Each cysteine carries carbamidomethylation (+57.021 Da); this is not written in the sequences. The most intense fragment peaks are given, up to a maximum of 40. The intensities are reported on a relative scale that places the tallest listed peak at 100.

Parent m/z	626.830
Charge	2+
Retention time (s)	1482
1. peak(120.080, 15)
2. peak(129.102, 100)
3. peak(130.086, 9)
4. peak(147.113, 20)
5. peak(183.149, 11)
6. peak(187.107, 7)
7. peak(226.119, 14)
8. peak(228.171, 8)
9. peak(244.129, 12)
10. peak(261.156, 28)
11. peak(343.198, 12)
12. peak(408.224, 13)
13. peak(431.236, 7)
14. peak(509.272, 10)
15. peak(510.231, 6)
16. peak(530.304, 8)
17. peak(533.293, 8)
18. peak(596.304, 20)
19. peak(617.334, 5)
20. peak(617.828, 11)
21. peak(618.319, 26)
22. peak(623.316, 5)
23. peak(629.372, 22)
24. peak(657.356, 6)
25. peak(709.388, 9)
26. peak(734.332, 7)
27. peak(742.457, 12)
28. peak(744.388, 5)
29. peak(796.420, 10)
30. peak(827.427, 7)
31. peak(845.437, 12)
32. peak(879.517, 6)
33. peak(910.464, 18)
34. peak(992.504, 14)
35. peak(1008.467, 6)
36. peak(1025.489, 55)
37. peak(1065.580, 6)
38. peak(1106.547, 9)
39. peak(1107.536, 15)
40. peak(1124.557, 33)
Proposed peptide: KVDNSLSTFNK [99%]
Modified residues: none | Calculated mass: 1251.6459 Da | Matched intensity: 80% | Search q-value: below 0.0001
Fragment assignments:
mz,ion
129.102,y1-H2O
1025.489,y9
1124.557,y10
261.156,y2
618.319,parent-NH3²⁺
596.304,y5
147.113,y1
910.464,y8
120.080,imm F
1107.536,y10-NH3
992.504,b9
408.224,y3
244.129,y2-NH3
845.437,b8
343.198,b3
617.828,parent-H2O²⁺
796.420,y7
509.272,y4
130.086,y1-NH3
709.388,y6
1106.547,b10
228.171,b2
827.427,b8-H2O
657.356,b6
1008.467,y9-NH3
744.388,b7

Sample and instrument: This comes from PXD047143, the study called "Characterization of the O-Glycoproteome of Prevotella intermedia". The analysed material came from Prevotella intermedia ATCC 25611 = DSM 20706. Conditions of this sample: strain: ATCC 25611. Cleavage enzyme: trypsin. Measured on Orbitrap Fusion Lumos.